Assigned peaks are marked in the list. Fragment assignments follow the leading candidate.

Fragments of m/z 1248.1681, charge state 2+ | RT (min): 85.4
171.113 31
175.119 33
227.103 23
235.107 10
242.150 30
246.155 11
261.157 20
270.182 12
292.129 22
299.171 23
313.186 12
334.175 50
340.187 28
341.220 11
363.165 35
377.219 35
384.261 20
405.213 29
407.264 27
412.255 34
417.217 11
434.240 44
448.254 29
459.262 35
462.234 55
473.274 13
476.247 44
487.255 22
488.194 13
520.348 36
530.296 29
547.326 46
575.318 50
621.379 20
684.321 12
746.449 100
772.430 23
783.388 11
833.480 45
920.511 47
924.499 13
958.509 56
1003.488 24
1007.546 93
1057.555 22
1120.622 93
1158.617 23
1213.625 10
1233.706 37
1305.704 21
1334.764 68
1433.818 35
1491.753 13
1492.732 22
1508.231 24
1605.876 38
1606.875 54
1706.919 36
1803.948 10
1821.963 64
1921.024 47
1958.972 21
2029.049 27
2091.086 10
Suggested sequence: no peptide assigned
Neutral mass: 2494.322 Da

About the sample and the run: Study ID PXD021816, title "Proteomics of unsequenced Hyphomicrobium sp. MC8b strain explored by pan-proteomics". Organism: Hyphomicrobium sp. MC8b. Recorded for this sample: strain: MC8b; material: cells; medium: mineral minimal medium; time: exponential phase; genome: PRJEB40967. Proteolytic enzyme: trypsin. Acquired on Q Exactive HF.